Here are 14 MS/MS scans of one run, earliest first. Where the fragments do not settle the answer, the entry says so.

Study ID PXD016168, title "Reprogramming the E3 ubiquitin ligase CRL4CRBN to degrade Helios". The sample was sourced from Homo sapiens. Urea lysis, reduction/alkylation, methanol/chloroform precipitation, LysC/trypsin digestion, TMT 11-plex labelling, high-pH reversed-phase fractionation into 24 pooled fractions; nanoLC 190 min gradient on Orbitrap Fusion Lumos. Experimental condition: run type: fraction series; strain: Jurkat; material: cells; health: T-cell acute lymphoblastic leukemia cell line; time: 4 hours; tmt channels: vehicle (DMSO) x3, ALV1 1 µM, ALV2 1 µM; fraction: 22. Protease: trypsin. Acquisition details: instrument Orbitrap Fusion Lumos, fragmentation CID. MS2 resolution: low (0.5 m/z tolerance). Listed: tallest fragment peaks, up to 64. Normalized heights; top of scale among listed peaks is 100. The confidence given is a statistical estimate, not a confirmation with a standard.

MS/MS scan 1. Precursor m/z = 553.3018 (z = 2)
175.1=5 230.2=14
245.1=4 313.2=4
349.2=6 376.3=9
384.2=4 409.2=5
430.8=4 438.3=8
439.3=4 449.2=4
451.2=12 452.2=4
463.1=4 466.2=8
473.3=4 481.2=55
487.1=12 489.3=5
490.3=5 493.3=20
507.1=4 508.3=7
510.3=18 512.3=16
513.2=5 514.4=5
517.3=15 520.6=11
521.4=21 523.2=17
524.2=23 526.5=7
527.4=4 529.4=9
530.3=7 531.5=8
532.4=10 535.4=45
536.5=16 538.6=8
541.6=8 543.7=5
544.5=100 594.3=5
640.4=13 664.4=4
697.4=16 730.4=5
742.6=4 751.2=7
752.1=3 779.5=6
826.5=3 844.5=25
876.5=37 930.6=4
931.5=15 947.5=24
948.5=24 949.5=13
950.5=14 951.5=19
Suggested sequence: (tmt)-PGQQGFSR
Est. probability: 0.99
Precursor mass error: +1.0 ppm; Bond coverage: 7 of 7; Precursor neutral mass: 1104.589 Da
Peak assignments: y1 175.1, y3 409.2, y4 466.2, y5 594.3, y7 779.5, b2 384.2, b3 512.3, b4 640.4, b5 697.4, b6 844.5, b7 931.5, y2-NH3 245.1, y4-NH3 449.2, b6-H2O 826.5, p-H2O(2+) 544.5, b3 M+1 513.2

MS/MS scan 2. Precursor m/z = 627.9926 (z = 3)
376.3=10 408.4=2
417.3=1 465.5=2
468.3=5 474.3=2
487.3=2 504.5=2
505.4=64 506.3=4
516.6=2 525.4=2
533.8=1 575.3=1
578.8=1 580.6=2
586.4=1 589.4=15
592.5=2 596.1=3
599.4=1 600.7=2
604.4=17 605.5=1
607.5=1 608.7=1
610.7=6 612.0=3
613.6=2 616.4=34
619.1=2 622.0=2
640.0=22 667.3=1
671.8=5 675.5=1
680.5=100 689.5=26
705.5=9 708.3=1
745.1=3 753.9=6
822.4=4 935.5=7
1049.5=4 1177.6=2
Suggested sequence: (tmt)-EM(ox)SDNLNQTVEK(tmt)
Est. probability: 0.99
Precursor mass error: +0.2 ppm; Bond coverage: 8 of 11; Precursor neutral mass: 1880.956 Da
Peak assignments: y1 376.3, y2 505.4, y3 604.4, y4 705.5, y6(2+) 474.3, b2 506.3, b5 822.4, b6 935.5, b6(2+) 468.3, b7 1049.5, b7(2+) 525.4, b8 1177.6, b8(2+) 589.4, b9(2+) 640.0, y6-H2O(2+) 465.5, b11-H2O(2+) 745.1, y3 M+1 605.5

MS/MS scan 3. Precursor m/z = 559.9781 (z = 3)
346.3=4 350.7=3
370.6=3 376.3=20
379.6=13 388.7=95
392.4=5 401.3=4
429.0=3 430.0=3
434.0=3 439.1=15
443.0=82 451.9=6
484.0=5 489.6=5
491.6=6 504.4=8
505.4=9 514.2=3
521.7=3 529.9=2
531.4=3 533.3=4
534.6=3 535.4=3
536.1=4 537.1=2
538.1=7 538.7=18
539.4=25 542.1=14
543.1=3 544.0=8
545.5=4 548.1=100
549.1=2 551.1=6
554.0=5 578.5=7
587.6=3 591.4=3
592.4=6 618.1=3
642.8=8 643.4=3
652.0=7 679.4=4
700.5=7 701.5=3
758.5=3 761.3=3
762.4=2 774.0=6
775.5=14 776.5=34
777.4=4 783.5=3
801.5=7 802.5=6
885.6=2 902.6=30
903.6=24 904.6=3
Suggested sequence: (tmt)-VNWATTPSSQ(deam)K(tmt)
Est. probability: 0.95
Precursor mass error: -0.9 ppm; Bond coverage: 7 of 10; Precursor neutral mass: 1676.912 Da
Peak assignments: y1 376.3, y2 505.4, y3 592.4, y4 679.4, y5 776.5, y5(2+) 388.7, y6(2+) 439.1, b4 700.5, b5 801.5, b6 902.6, b6-H2O(2+) 443.0, b4 M+1 701.5, y5 M+1 777.4

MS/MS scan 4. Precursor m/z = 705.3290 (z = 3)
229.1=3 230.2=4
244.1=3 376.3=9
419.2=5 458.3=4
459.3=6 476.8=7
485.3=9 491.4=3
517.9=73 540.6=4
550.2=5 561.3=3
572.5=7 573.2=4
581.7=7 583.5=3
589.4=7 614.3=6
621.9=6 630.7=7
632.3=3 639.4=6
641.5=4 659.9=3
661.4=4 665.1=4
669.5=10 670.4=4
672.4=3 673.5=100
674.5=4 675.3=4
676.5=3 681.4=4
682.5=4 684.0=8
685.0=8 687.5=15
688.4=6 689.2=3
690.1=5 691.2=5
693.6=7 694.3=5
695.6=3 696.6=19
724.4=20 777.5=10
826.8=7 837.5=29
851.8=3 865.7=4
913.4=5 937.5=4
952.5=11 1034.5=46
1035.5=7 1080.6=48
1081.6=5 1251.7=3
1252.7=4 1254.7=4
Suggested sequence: (tmt)-TDDYLDQPC(cam)YET(-h2o)INR
Est. probability: 0.70
Runners-up: (tmt)-TDDYLDQPC(cam)YE(-h2o)TINR, probability 0.10; anything else, probability 0.20
Localization is not certain.
Precursor neutral mass: 2112.965 Da
Peak assignments (best match): y4 485.3, y5 614.3, y6 777.5, y7 937.5, y8 1034.5, y8(2+) 517.9, y9(2+) 581.7, y10(2+) 639.4, b3 561.3, b4 724.4, b5 837.5, b6 952.5, b7 1080.6, b8(2+) 589.4, b9(2+) 669.5, y8 M+1 1035.5, b7 M+1 1081.6

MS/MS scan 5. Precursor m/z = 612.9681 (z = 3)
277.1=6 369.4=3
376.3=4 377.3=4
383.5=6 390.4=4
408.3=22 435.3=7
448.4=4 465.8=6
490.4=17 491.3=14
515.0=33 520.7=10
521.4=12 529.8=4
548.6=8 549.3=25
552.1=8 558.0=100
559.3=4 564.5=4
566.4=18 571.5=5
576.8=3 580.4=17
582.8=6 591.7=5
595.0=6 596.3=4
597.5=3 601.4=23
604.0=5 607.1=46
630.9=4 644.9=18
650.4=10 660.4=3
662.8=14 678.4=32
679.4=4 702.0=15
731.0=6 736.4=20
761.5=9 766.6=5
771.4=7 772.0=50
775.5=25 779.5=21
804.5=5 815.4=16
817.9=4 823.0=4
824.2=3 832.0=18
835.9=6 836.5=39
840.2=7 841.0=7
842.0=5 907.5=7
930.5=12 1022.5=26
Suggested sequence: (tmt)-FIC(cam)EQDHQ(deam)NFLR
Est. probability: 0.95
Precursor mass error: -0.2 ppm; Bond coverage: 11 of 11; Precursor neutral mass: 1835.882 Da
Peak assignments: y3 435.3, y4 549.3, y5 678.4, y6 815.4, y6(2+) 408.3, y7 930.5, y7(2+) 465.8, y8(2+) 529.8, y11(2+) 731.0, b2 490.4, b3 650.4, b4 779.5, b5 907.5, b6 1022.5, b7(2+) 580.4, b8(2+) 644.9, b9(2+) 702.0, b10(2+) 775.5, b11(2+) 832.0, y8-H2O(2+) 520.7, b4-H2O 761.5, p-H2O(3+) 607.1, y5 M+1 679.4

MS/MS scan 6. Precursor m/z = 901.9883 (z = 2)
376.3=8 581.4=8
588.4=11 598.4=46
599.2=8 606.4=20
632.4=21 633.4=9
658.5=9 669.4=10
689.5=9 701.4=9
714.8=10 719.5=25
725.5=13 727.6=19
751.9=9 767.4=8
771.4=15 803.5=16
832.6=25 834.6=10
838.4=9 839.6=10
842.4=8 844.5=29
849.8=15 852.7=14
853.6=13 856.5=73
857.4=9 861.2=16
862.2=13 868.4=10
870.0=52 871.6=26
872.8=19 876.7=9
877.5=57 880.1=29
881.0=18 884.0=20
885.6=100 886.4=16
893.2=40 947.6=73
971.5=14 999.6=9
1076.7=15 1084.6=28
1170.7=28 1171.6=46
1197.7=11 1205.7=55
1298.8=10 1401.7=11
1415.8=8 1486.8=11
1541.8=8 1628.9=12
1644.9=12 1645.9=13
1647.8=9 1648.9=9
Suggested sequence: (tmt)-SSTTILDEEPIVNR
Est. probability: 0.99
Precursor mass error: -0.2 ppm; Bond coverage: 10 of 13; Precursor neutral mass: 1801.962 Da; Termini: one end was not made by the enzyme
Peak assignments: y5 598.4, y6 727.6, y7 856.5, y8 971.5, y9 1084.6, y10 1197.7, y11 1298.8, y13 1486.8, b4 606.4, b5 719.5, b6 832.6, b7 947.6, b8 1076.7, b9 1205.7, b11 1415.8, b13 1628.9, y5-NH3 581.4, b4-H2O 588.4, b5-H2O 701.4, a2 376.3, p-H2O(2+) 893.2, y5 M+1 599.2, y7 M+1 857.4

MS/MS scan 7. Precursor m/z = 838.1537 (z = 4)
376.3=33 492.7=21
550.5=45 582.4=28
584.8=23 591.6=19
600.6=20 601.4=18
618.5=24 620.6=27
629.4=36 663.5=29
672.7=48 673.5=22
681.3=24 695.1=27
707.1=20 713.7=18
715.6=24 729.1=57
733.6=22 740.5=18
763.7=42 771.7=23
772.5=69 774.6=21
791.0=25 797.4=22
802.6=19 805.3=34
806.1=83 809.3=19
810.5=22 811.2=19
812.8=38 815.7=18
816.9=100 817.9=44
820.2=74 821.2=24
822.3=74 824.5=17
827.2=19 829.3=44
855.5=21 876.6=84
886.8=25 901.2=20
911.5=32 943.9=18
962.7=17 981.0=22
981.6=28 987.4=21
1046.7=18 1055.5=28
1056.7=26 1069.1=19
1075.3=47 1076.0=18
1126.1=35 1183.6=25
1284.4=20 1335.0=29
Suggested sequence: (tmt)-QSHVTSDDTGMC(cam)EM(ox)VLIDHDVDLEK(tmt) selected as M+1
Est. probability: 0.95
Bond coverage: 12 of 24; Precursor neutral mass: 3348.586 Da (M+1 peak)
Peak assignments: y1 376.3, y3 618.5, y4 733.6, y13(2+) 901.2, y14(2+) 981.0, y15(2+) 1046.7, y20(2+) 1284.4, y21(2+) 1335.0, b3 582.4, b4 681.3, b7(2+) 492.7, b8(2+) 550.5, b10(2+) 629.4, b11(2+) 695.1, b15(2+) 962.7, b22(3+) 911.5, y16(2+) or b17(2+) 1075.3

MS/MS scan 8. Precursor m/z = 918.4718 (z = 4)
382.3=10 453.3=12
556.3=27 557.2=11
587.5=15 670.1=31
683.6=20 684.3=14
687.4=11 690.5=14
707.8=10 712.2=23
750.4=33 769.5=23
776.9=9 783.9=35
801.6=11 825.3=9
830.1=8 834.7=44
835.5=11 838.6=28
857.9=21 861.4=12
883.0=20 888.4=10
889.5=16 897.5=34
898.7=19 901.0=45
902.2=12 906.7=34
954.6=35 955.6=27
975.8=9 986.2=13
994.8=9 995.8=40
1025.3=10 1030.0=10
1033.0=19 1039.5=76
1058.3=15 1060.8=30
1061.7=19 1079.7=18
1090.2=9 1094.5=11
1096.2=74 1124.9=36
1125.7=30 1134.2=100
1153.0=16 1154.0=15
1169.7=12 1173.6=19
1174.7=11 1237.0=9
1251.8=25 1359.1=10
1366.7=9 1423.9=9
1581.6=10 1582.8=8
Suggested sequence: (tmt)-GMQGPPHPHGIQGGPGSQGIQGPVSQGPLMGLNPR selected as M+1
Est. probability: 0.35
Runners-up: (tmt)-GMQGPPHPHGIQGGPGSQGIQGPVSQ(deam)GPLMGLNPR, probability 0.25; (tmt)-GMQ(deam)GPPHPHGIQGGPGSQGIQGPVSQGPLMGLNPR, probability 0.10; anything else, probability 0.30
Precursor neutral mass: 3669.858 Da (M+1 peak)
Peak assignments (best match): y5 556.3, y6 687.4, y8 897.5, y9 954.6, y11 1169.7, y13(2+) 683.6, y17(2+) 861.4, b18(2+) 975.8, b20(2+) 1060.8, b21(2+) 1124.9, b21(3+) 750.4, b22(2+) 1153.0, b23(3+) 801.6, b24(3+) 834.7, b26(2+) 1359.1, b11(2+) or b19(3+) 670.1, y5 M+1 557.2, y9 M+1 955.6

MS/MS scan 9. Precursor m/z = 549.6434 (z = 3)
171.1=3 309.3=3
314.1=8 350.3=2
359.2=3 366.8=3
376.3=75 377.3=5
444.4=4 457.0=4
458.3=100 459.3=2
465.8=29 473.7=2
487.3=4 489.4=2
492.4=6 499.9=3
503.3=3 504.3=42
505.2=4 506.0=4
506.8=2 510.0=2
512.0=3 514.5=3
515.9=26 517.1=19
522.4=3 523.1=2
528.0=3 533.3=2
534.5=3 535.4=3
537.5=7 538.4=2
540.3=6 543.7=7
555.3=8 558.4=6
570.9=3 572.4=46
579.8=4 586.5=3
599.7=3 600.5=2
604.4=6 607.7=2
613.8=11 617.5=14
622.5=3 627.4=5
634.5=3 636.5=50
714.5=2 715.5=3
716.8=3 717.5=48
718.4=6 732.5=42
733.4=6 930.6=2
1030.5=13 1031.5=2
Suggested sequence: M(ox)DLQLHIYQLK(tmt)
Est. probability: 0.98
Precursor mass error: +1.2 ppm; Bond coverage: 4 of 10; Precursor neutral mass: 1645.908 Da
Peak assignments: y1 376.3, y2 489.4, y3 617.5, y7(2+) 572.4, b4 504.3, b9(2+) 579.8, y6(2+) or b8(2+) 515.9, y8(2+) or b10(2+) 636.5, b8 or y6 1030.5, y1 M+1 377.3, b4 M+1 505.2

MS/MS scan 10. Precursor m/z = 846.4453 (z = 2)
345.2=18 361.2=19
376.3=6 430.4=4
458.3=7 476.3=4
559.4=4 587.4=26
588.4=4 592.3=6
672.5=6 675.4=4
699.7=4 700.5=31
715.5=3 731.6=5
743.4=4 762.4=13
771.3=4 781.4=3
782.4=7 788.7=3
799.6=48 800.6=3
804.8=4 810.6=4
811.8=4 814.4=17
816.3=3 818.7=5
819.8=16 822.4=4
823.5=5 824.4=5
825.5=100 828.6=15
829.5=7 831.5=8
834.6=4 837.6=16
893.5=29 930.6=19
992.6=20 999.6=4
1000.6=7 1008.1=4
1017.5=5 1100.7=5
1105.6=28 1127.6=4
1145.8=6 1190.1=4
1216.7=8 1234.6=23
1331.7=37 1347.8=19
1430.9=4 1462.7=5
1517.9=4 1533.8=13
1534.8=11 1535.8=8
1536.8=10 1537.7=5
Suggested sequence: (tmt)-DIELVMSQAN(deam)VSR
Est. probability: 0.99
Precursor mass error: -0.1 ppm; Bond coverage: 12 of 12; Precursor neutral mass: 1690.876 Da
Peak assignments: y3 361.2, y4 476.3, y6 675.4, y7 762.4, y8 893.5, y9 992.6, y10 1105.6, y11 1234.6, y12 1347.8, b1 345.2, b3 587.4, b4 700.5, b5 799.6, b6 930.6, b7 1017.5, b8 1145.8, b10 1331.7, b11 1430.9, b12 1517.9, b7-H2O 999.6, b8-H2O 1127.6, a2 430.4, a3 559.4, a4 672.5, p-H2O(2+) 837.6, b3 M+1 588.4, b5 M+1 800.6

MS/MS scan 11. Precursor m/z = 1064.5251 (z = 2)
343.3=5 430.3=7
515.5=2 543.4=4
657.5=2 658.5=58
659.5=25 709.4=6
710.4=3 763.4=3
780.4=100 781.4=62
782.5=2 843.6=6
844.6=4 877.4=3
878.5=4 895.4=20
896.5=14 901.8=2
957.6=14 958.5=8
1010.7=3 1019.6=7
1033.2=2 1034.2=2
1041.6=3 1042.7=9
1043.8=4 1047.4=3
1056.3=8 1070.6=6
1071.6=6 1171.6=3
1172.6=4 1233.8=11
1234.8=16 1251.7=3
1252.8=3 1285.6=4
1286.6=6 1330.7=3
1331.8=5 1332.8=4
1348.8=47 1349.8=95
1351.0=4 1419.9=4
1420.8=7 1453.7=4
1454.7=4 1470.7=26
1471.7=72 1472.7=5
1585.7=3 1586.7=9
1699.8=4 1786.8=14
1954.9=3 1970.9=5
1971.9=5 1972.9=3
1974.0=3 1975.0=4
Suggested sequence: (tmt)-LSLDGQNIYN(deam)AC(cam)C(cam)TLR
Est. probability: 0.99
Precursor mass error: +3.0 ppm; Bond coverage: 10 of 15; Precursor neutral mass: 2127.036 Da
Peak assignments: y5 709.4, y6 780.4, y7 895.4, y9 1171.6, y10 1285.6, y12 1470.7, y13 1585.7, b1 343.3, b2 430.3, b3 543.4, b4 658.5, b6 843.6, b7 957.6, b8 1070.6, b9 1233.8, b10 1348.8, b11 1419.9, y6-NH3 763.4, y7-H2O 877.4, y7-NH3 878.5, y12-NH3 1453.7, b10-H2O 1330.7, b10-NH3 1331.8, a3 515.5, a8 1042.7, b4 M+1 659.5, y5 M+1 710.4, y6 M+1 781.4, b6 M+1 844.6, y7 M+1 896.5, b7 M+1 958.5, b10-NH3 M+1 1332.8, y12-NH3 M+1 1454.7

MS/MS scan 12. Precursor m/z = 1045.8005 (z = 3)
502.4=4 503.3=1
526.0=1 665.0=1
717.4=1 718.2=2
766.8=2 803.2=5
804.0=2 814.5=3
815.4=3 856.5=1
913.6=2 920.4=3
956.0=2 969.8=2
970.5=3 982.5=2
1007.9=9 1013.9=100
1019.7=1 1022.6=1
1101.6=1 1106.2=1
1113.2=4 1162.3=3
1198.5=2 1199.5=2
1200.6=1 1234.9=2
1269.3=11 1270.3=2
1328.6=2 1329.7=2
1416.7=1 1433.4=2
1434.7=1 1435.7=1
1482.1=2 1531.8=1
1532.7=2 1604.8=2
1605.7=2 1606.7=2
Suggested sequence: (tmt)-DQEPDVHYDFEPHVSANAWS(ph)PVMR
Est. probability: 0.65
Runners-up: (tmt)-DQEPDVHYDFEPHVS(ph)ANAWSPVMR, probability 0.15; anything else, probability 0.20
Localization is not certain.
Precursor neutral mass: 3134.380 Da
Peak assignments (best match): y4 502.4, y12 1434.7, y12(2+) 718.2, y13 1531.8, b5 814.5, b11(2+) 803.2, b14(2+) 969.8, y4 M+1 503.3, y12 M+1 1435.7, y13 M+1 1532.7

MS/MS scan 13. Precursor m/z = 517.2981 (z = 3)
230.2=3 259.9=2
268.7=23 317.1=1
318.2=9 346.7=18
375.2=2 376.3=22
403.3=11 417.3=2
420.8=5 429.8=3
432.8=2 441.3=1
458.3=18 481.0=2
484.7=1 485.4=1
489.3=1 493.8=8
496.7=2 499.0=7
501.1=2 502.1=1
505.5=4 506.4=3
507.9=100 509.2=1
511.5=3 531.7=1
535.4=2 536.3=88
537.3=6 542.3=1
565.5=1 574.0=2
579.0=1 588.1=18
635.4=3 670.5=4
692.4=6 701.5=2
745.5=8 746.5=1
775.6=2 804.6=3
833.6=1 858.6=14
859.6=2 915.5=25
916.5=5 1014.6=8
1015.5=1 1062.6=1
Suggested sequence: (tmt)-LWN(deam)TLGVC(cam)K(tmt)
Est. probability: 0.95
Precursor mass error: -1.0 ppm; Bond coverage: 5 of 8; Precursor neutral mass: 1548.872 Da
Peak assignments: y1 376.3, y2 536.3, y2(2+) 268.7, y3 635.4, y3(2+) 318.2, y4 692.4, y4(2+) 346.7, y5(2+) 403.3, b4 745.5, b5 858.6, b5(2+) 429.8, b6 915.5, b6(2+) 458.3, b7 1014.6, b7(2+) 507.9, b8(2+) 588.1, b5-H2O(2+) 420.8, b7-H2O(2+) 499.0, y2 M+1 537.3, b4 M+1 746.5, b5 M+1 859.6, b6 M+1 916.5, b7 M+1 1015.5

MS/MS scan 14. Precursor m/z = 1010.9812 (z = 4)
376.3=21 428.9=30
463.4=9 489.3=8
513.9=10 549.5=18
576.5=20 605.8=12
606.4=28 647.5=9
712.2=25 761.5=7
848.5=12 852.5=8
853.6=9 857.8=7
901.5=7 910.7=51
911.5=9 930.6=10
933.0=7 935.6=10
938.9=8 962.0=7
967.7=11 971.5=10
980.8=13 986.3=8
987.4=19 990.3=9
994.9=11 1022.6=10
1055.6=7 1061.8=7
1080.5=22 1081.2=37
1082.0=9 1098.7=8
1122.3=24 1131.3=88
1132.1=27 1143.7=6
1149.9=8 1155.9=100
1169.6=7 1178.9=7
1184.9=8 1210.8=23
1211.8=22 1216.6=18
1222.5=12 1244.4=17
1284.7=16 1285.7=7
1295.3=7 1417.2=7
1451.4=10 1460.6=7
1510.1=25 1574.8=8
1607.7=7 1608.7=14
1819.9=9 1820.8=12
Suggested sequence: (tmt)-DPLEEMAHLGNYDSGTAETPETDESVSSSNASLK(tmt) selected as M+1
Est. probability: 0.80
Runners-up: (tmt)-DPLEEMAHLGN(deam)YDSGTAETPETDESVSSSNASLK(tmt), probability 0.10
The 1 Da shift has two readings: isotope or deamidation.
Precursor neutral mass: 4039.896 Da (M+1 peak)
Peak assignments (best match): y1 376.3, y2 489.3, y3 576.5, y4 647.5, y5 761.5, y6 848.5, y7 935.6, y8 1022.6, b13(2+) 857.8, b14(2+) 901.5, b16(2+) 980.8, b18(2+) 1080.5, b19(2+) 1131.3, b21(2+) 1244.4, b25(2+) 1460.6, b26(2+) 1510.1, b19-H2O(2+) 1122.3, b25-H2O(2+) 1451.4, a7 987.4